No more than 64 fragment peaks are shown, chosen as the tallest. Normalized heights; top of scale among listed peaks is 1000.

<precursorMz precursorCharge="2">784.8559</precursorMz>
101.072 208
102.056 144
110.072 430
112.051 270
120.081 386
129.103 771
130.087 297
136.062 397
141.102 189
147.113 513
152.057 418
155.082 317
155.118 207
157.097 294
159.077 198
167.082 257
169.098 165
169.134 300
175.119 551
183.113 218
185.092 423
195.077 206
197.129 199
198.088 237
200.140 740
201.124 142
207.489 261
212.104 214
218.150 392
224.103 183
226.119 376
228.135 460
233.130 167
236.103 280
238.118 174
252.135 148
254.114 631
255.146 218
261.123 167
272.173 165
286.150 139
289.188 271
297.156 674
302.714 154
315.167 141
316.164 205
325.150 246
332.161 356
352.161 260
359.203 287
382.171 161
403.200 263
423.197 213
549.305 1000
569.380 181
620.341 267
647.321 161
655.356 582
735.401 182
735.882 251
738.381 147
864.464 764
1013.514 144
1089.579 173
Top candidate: SPS[Phospho]AGPGAPFAPYAAK [likely]; or S[Phospho]PSAGPGAPFAPYAAK [unlikely]
These differ only in where the modification sits.
From protein: mRNA 3'-end-processing protein rna-14 (rna-14, Q7S1Y0); Protein positions: 908-923
Labelled peaks (first sequence): 120.081 (Imm-F); 129.103 (y1-H2O); 130.087 (y1-NH3); 147.113 (y1); 157.097 (a2); 167.082 (b2-H2O); 185.092 (b2); 200.140 (y2-H2O); 201.124 (y2-NH3); 212.104 (int(GPG)); 218.150 (y2); 226.119 (int(AGP)); 254.114 (b3-H3PO4); 289.188 (y3); 316.164 (int(APF)); 325.150 (b4-H3PO4); 332.161 (int(APY)); 382.171 (b5-H3PO4); 403.200 (int(APYA)); 549.305 (y5); 620.341 (y6); 647.321 (int(PFAPYA)); 864.464 (y8); 1089.579 (y11)

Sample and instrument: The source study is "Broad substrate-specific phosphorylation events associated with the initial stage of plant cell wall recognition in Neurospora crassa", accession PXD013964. The analysed material came from Neurospora crassa. Recorded for this sample: strain: FGSC 2489; genotype: wild type; medium: Vogel's salts, pre-grown on 2% sucrose; treatment: cellobiose; dose: 0.5%; time: 2 minute; extract: IMAC phosphopeptide enrichment. Cleavage enzyme: trypsin. Instrument of acquisition: Q Exactive.